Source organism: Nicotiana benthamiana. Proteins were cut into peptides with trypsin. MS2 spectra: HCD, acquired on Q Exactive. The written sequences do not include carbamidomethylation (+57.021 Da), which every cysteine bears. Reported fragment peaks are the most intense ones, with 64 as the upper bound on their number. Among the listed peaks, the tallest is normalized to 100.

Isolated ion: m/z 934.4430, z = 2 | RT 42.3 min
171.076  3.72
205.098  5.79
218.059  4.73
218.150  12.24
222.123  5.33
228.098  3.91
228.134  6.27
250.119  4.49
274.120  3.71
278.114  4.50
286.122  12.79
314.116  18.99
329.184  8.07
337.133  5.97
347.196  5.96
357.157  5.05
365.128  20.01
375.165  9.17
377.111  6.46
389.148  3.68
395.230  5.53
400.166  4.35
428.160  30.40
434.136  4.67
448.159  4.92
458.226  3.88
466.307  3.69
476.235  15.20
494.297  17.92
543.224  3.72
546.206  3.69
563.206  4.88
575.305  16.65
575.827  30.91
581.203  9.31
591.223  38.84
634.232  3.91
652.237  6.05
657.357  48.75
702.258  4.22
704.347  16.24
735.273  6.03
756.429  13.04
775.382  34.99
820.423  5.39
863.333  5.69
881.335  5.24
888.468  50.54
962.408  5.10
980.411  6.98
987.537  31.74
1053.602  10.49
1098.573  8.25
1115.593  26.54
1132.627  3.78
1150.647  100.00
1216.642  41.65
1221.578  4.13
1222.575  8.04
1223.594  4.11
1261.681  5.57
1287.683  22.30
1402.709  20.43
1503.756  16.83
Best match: FGCTDATQVLAEVEEAK 99%
Formula: C79H126N20O30S | Calculated mass: 1866.8669 Da | Share of listed intensity explained: 50% | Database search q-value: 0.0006 | Neutral mass: 1866.871 Da | Residues whose order the peaks leave open: F1-G2, A16-K17
Matched peaks:
205.098 → b2+
218.059 → internal GC
218.150 → y2+
228.134 → internal QV
329.184 → y3-H2O+
337.133 → a3+
347.196 → y3+
365.128 → b3+
377.111 → internal CTD
434.136 → internal GCTD
458.226 → y4-H2O+
476.235 → y4+
575.305 → y5+
581.203 → b5+
634.232 → b6-H2O+
652.237 → b6+
704.347 → y6+
735.273 → b7-H2O+
775.382 → y7+
863.333 → b8-H2O+
888.468 → y8+
962.408 → b9-H2O+
980.411 → b9+
987.537 → y9+
1098.573 → y10-NH3+
1115.593 → y10+
1216.642 → y11+
1287.683 → y12+
1402.709 → y13+
1503.756 → y14+